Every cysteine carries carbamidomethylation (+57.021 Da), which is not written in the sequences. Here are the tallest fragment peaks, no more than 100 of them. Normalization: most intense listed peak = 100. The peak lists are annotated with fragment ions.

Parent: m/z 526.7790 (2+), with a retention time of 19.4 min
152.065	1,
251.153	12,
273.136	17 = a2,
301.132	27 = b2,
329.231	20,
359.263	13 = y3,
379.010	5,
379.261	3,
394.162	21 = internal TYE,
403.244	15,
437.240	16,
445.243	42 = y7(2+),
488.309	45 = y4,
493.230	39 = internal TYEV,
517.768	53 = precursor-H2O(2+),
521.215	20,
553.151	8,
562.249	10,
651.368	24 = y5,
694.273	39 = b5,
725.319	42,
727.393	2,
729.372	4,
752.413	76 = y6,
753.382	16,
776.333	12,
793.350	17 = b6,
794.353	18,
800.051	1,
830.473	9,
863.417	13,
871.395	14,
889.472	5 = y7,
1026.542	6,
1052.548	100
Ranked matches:
  YHTYEVLK 0.99
Precursor error: +9.1 ppm
Intensity explained: 55%
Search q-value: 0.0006
Source protein: sulfate adenylyltransferase (CHLRE_02g107450v5, A8I3V3)
Location: 277-284
Protein's organism: Chlamydomonas reinhardtii
Observed mass: 1051.543 Da

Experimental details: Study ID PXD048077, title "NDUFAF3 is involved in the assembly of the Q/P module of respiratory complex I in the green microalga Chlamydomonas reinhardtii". This one is from Chlamydomonas reinhardtii. Proteins were digested with trypsin. Mass spectrometer: Q Exactive.